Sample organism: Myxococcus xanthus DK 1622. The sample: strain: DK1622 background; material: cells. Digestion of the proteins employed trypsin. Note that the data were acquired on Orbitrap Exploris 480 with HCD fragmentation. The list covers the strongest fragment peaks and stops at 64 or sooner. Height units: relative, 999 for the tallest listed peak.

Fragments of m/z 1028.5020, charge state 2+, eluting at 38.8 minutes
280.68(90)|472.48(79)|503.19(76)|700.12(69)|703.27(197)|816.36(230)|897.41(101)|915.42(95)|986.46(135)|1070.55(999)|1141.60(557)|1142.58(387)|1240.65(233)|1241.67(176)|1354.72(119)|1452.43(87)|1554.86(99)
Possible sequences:
1. N(+0.98)GSGWEALVAPPGAPMPFTR, probability 85%
Calculated mass: 2054.9884 Da | Mass error: +0.5 ppm | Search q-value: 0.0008 | Organism: Myxococcus xanthus | Neutral mass: 2054.989 Da | Order taken from the database: N1-W5, E6-A7, P11-R20
What each peak is: 503.19 b5, 703.27 b7, 816.36 b8, 897.41 b9-H2O, 915.42 b9, 986.46 b10, 1070.55 y10, 1240.65 y12